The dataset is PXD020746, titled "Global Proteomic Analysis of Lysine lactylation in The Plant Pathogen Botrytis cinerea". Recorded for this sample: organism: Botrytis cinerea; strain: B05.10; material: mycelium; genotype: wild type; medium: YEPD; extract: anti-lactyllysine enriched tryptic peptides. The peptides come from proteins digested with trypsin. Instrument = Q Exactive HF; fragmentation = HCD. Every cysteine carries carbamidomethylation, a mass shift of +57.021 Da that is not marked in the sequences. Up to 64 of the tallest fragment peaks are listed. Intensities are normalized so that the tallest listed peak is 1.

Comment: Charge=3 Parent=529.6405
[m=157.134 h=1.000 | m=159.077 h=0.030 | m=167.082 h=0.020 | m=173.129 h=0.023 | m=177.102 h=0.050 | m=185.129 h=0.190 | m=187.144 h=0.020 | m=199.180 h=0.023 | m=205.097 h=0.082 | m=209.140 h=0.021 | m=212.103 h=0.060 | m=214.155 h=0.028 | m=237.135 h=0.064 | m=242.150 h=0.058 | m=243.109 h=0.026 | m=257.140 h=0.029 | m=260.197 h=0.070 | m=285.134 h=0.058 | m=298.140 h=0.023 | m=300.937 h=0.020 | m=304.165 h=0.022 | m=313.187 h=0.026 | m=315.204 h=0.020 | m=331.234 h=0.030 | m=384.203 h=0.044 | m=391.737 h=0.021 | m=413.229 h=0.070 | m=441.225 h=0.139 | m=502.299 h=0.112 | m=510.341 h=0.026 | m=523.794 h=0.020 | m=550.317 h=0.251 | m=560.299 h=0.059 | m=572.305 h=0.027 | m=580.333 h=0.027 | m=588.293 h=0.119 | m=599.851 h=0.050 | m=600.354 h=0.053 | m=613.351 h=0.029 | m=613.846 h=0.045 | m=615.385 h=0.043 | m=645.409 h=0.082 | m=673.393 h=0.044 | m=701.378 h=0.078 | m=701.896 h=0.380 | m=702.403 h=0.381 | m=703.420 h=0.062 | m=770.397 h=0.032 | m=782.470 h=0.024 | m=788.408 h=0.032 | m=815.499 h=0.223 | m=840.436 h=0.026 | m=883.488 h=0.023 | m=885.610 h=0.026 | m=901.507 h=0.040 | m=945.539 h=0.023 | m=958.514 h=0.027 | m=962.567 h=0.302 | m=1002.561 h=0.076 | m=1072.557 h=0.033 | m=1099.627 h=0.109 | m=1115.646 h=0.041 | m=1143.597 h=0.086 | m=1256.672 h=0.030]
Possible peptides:
  AIGFVHFLSIGNAIK 99%
Formula: C76H119N19O18 | Calculated mass: 1585.8980 Da | Bond coverage: 10 of 14 | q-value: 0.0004 | Residues the ladder does not order: A1-I2, L8-S9, G11-N12, I14-K15
Labelled peaks: 157.134: a2, 177.102: internal-GF-28, 185.129: b2, 205.097: internal-GF, 209.140: internal-VH-28, 214.155: a3, 237.135: internal-VH, 242.150: b3, 243.109: internal-GNA, 257.140: internal-HF-28, 260.197: y2, 285.134: internal-HF, 304.165: internal-GFV, 331.234: y3, 384.203: internal-FVH, 441.225: internal-GFVH, 502.299: y5, 550.317: y10^2, 599.851: y11^2, 600.354: y11^2 isotope, 615.385: y6, 701.896: y13^2, 702.403: y13^2 isotope, 815.499: y8, 945.539: y9-17, 962.567: y9, 1099.627: y10, 1256.672: b12